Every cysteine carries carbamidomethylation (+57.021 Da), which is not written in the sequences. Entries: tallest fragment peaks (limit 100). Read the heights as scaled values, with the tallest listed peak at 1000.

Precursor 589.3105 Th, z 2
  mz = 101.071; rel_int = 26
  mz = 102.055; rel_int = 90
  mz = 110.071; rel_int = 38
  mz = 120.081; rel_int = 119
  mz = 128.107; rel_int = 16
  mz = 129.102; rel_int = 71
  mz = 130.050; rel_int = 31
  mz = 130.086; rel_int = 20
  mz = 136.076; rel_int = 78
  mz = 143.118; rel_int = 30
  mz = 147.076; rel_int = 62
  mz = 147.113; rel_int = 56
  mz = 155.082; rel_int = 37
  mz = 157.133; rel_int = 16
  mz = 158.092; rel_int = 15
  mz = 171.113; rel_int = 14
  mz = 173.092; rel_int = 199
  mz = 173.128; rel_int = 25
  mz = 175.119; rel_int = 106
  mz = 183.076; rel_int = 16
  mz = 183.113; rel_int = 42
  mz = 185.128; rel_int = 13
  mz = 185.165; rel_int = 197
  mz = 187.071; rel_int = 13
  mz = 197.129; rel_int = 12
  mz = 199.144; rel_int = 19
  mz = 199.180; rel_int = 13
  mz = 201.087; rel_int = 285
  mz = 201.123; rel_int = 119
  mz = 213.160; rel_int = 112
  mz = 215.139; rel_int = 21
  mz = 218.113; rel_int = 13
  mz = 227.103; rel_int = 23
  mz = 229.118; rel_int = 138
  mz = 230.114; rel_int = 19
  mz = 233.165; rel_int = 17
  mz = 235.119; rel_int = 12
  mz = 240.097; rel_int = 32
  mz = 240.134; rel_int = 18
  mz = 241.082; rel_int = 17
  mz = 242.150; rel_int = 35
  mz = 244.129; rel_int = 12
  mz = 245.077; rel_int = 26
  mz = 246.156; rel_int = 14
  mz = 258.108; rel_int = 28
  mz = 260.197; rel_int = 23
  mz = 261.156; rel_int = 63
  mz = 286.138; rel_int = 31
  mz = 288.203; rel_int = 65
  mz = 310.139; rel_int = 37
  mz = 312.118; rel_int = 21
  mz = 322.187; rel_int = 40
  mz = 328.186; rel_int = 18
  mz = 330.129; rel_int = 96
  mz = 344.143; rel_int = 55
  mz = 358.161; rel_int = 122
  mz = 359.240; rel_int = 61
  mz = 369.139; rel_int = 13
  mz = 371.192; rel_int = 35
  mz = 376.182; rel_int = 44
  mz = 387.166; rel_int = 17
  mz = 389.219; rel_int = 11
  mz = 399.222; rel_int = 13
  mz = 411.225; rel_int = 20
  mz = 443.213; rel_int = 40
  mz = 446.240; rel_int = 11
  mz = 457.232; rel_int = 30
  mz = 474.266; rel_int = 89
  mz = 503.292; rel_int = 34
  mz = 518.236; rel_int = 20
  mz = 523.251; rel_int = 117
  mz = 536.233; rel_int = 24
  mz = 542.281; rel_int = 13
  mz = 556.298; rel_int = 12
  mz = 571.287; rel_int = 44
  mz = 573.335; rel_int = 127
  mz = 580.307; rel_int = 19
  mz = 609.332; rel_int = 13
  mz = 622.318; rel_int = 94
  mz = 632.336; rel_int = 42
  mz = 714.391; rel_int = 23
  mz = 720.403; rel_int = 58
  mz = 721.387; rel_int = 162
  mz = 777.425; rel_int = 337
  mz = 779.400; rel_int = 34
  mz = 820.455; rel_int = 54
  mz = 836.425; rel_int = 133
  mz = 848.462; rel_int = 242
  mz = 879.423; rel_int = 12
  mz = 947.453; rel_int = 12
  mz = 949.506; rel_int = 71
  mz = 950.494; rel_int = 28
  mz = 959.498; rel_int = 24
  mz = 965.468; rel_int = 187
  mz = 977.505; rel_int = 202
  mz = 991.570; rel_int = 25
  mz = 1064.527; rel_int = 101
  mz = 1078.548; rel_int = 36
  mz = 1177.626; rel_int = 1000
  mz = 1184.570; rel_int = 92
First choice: IDEVVVFDNK
Certainty: 99%
Lower-ranked matches: none
Monoisotopic mass: 1176.6027 Da
Precursor error: +3.2 ppm
Matched intensity: 24%
Cleavages seen: 9 of 9
Neutral mass: 1176.606 Da
Peak assignments: 102.055 imm E, 120.081 imm F, 129.102 y1-H2O, 130.086 y1-NH3, 147.113 y1, 201.123 a2, 229.118 b2, 244.129 y2-NH3, 261.156 y2, 328.186 EVV internal, 344.143 DEV internal, 358.161 b3, 376.182 y3, 443.213 DEVV internal, 457.232 b4, 523.251 y4, 556.298 b5, 580.307 precursor-H2O²⁺, 622.318 y5, 721.387 y6, 820.455 y7, 949.506 y8, 1064.527 y9

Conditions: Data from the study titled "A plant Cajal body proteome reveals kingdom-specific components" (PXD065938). Sampled organism(s): Nicotiana benthamiana. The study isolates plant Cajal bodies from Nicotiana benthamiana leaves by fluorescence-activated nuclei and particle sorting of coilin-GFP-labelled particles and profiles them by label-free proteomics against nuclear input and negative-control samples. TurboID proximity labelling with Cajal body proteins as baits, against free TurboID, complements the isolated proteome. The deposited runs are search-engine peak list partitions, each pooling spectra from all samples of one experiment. Sample conditions: material: leaf nuclear fractions and isolated Cajal bodies; extract: fluorescence-activated sorted nuclei and particles, crosslink reversed; method: label-free, Orbitrap Exploris 480, top20 HCD; pooled peak list. Proteolytic enzyme: trypsin. Charge deconvolution was applied to those fragments whose charge was readable.